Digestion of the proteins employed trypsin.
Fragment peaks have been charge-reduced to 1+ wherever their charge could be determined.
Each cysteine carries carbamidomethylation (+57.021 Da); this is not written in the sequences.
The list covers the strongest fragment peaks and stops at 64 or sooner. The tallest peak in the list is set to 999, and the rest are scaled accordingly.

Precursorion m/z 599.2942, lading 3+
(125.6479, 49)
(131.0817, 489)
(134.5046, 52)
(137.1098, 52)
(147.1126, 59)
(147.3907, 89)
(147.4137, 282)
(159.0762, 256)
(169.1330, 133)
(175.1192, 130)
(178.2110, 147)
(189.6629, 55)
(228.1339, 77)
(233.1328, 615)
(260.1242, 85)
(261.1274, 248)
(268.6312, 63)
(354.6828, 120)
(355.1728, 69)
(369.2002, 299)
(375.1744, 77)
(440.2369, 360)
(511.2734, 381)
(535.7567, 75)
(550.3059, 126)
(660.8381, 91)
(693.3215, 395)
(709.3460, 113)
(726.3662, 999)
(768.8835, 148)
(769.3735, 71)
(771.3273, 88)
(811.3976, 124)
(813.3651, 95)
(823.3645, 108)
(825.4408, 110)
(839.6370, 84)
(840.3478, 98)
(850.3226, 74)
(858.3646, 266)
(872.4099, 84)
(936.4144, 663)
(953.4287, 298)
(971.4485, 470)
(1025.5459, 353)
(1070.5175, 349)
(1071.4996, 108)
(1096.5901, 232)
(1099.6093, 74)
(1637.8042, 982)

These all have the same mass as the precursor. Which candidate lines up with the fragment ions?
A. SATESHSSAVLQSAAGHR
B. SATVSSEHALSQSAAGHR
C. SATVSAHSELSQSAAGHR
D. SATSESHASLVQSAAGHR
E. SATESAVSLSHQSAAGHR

D: SATSESHASLVQSAAGHR.

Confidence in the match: near certain
Labelled peaks: y1 = 175.1192 | y3 = 369.2002 | y4 = 440.2369 | y5 = 511.2734 | y7 = 726.3662 | y8 = 825.4408 | y10 = 1025.5459 | y11 = 1096.5901 | y13 2+ = 660.8381 | y15 2+ = 768.8835 | y16 = 1637.8042 | b2 = 159.0762 | b3 = 260.1242 | b8 = 771.3273 | b9 = 858.3646 | b10 = 971.4485 | b11 = 1070.5175 | b11 2+ = 535.7567 | b17 2+ = 811.3976 | y7-NH3 = 709.3460 | y7-H2O 2+ = 354.6828 | y7-NH3 2+ = 355.1728 | b9-H2O = 840.3478 | b10-H2O = 953.4287 | a2 = 131.0817 | int VQ = 228.1339